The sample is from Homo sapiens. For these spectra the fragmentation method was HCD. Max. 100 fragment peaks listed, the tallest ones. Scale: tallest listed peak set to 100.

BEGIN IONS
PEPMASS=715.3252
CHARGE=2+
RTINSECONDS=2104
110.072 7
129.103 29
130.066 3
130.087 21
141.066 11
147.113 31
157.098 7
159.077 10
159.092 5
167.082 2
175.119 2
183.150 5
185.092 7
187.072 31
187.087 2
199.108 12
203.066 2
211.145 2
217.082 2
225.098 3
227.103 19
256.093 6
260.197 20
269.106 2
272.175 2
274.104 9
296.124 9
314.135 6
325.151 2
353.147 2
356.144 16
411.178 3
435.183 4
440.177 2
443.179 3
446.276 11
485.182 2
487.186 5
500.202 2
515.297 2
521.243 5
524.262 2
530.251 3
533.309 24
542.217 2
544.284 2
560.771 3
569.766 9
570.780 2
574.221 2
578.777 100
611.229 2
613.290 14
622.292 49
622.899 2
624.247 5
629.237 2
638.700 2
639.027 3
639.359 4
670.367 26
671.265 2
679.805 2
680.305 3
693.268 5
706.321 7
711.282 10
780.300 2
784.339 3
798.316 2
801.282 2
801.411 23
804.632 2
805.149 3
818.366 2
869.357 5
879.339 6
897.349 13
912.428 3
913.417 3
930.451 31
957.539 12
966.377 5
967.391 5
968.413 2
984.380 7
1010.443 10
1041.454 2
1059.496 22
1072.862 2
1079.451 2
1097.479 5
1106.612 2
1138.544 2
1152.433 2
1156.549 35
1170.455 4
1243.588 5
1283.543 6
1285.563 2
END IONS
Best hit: ADSPEEMHSWIK
Est. probability: 99%
Theoretical neutral mass: 1428.6344 Da
Cleavages seen: 11 of 11
Protein match: Pleckstrin homology domain-containing family A member 1 (PLEKHA1, Q9HB21)
Location: 271-282
Taxon: Homo sapiens
Measured neutral mass: 1428.636 Da
Identified fragments: H immonium = 110.072; y_1-H2O+ = 129.103; y_1-NH3+ = 130.087; y_1+ = 147.113; internal SP-CO = 157.098; a_2+ = 159.077; W immonium = 159.092; internal SP-H2O = 167.082; internal SP = 185.092; b_2+ = 187.072; internal PE-CO = 199.108; internal DS = 203.066; internal HS = 225.098; internal PE = 227.103; b_3-H2O+ = 256.093; y_2+ = 260.197; internal MH = 269.106; b_3+ = 274.104; internal SPE-H2O = 296.124; internal SPE = 314.135; b_4-H2O+ = 353.147; internal PEE = 356.144; internal HSW = 411.178; internal SPEE = 443.179; y_3+ = 446.276; internal EMHS = 485.182; internal PEEM = 487.186; b_5+ = 500.202; y_4-H2O+ = 515.297; y_8-H2O++ = 521.243; internal HSWI = 524.262; y_8++ = 530.251; y_4+ = 533.309; internal MHSW = 542.217; y_9-H2O++ = 569.766; y_9++ = 578.777; b_6-H2O+ = 611.229; y_10-H2O++ = 613.290; y_10++ = 622.292; internal PEEMH = 624.247; b_6+ = 629.237; y_5+ = 670.367; y_11++ = 679.805; y_11++ 13C = 680.305; precursor-H2O++ = 706.321; internal PEEMHS = 711.282; y_6+ = 801.411; b_8-H2O+ = 879.339; b_8+ = 897.349; y_7-NH3+ = 913.417; y_7+ = 930.451; b_9+ = 984.380; y_8+ = 1059.496; y_9-H2O+ = 1138.544; b_10-H2O+ = 1152.433; y_9+ = 1156.549; b_10+ = 1170.455; y_10+ = 1243.588; b_11+ = 1283.543